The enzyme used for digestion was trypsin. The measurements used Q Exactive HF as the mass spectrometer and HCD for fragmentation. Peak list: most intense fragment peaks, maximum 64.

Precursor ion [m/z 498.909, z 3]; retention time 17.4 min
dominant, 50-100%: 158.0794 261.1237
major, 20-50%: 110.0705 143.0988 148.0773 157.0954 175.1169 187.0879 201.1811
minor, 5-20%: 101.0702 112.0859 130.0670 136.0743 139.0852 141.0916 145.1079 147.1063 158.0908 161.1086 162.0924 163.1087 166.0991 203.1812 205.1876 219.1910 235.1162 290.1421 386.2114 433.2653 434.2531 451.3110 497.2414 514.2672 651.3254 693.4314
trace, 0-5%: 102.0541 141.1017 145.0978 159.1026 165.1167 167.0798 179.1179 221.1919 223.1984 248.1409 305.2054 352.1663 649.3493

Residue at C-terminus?
Arginine [R].

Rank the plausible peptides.
1. [iTRAQ8plex]-QFS[Phospho]PHQGPGR (99%)

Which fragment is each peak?
175.1169: y1, 386.2114: y4, 514.2672: y5, 651.3254: y6, 433.2653: b1, 158.0908: y1-NH3, 497.2414: y5-NH3, 649.3493: b3-H3PO4, 101.0702: Q immonium, 110.0705: H immonium, 112.0859: R-NH3 immonium